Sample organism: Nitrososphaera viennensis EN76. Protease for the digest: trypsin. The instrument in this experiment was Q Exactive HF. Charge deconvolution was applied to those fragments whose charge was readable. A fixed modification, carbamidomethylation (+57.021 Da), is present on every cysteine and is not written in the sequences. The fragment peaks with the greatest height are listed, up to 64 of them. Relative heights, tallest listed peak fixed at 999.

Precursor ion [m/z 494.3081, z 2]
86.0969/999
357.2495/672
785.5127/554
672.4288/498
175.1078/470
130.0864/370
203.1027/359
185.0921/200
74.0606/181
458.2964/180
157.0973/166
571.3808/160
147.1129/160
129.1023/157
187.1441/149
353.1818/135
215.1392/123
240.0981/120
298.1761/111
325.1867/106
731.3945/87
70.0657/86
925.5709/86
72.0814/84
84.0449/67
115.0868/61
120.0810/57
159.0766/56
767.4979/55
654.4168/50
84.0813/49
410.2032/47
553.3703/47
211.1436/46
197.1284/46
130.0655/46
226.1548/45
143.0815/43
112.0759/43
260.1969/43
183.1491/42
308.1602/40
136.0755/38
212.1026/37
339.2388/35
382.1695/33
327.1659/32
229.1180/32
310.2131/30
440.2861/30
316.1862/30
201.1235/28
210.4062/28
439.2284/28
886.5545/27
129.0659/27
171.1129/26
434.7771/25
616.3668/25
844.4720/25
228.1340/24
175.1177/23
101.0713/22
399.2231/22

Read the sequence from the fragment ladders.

With a charge of 2+, the precursor at m/z 494.3081 amounts to 986.602 Da as a neutral molecule.

y series read C-terminus first; origin at water plus a proton (19.018):
y1 147.1129: +128.0951 = K
y2 260.1969: +113.0840 = L/I
y3 357.2495: +97.0526 = P
y4 458.2964: +101.0469 = T
y5 571.3808: +113.0844 = L/I
y6 672.4288: +101.0480 = T
y7 785.5127: +113.0839 = L/I
y8 886.5545: +101.0418 = T
The last y ion falls 101.05 short of MH+, which corresponds to T

The b-ion series, read from the N-terminus, with a start of 1.007 (one proton):
b2 203.1027: +202.0954 = a gap (could be A + M, or T + T, in either order)
b3 316.1862: +113.0835 = L/I

So the match is TTLTLTPLK, and its mass works out to 986.601 Da. The ladders do not distinguish L from I.

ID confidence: firm
Peak identities: 70.07 P immonium, 74.06 a1+, 84.08 K-NH3 immonium, 86.10 L/I immonium, 129.10 y1-H2O+, 130.09 y1-NH3+, 147.11 y1+, 175.11 a2+, 183.15 PL-CO internal, 185.09 b2-H2O+, 187.14 TL-CO internal, 197.13 TL-H2O internal, 203.10 b2+, 211.14 PL internal, 215.14 TL internal, 260.20 y2+, 298.18 b3-H2O+, 316.19 b3+, 339.24 y3-H2O+, 357.25 y3+, 399.22 b4-H2O+, 434.78 y8-H2O++, 440.29 y4-H2O+, 458.30 y4+, 553.37 y5-H2O+, 571.38 y5+, 654.42 y6-H2O+, 672.43 y6+, 767.50 y7-H2O+, 785.51 y7+, 886.55 y8+